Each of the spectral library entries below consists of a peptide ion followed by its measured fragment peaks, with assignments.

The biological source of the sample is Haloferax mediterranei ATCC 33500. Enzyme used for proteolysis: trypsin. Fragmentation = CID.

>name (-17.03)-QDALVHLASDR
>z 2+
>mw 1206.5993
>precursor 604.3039
72.080 (626) = imm(V)
74.058 (355)
86.096 (1000) = imm(L/I)
87.054 (162)
101.106 (379)
102.053 (251)
120.074 (316)
169.091 (150)
173.050 (210)
175.118 (246) = y1
187.105 (182)
189.099 (290)
211.105 (316)
221.109 (532)
227.171 (297)
238.912 (342)
241.053 (141)
244.121 (207)
273.117 (284) = y2-NH3
280.156 (199)
302.143 (165)
349.971 (211)
350.201 (239)
360.128 (251)
383.187 (314) = a4
393.047 (471)
399.218 (420) = y7++
411.193 (262) = b4
444.182 (222)
447.894 (163)
448.189 (144)
449.210 (255)
455.753 (209) = y8++
457.109 (406)
458.966 (169)
463.941 (419)
469.306 (203)
491.263 (253)
527.391 (345)
528.553 (345)
537.151 (202)
537.793 (195)
545.757 (163)
557.887 (210)
561.291 (567) = y5
571.846 (360)
572.330 (222)
579.261 (224)
585.266 (148)
585.854 (265)
595.752 (197)
619.306 (170)
647.312 (243) = b6
662.278 (171)
698.352 (671) = y6
743.285 (251)
743.750 (270)
765.845 (276)
797.420 (324) = y7
831.371 (152)
855.377 (161)
907.297 (170)
1013.746 (176)
1033.469 (269) = b10
END
Conf.: probable, 95%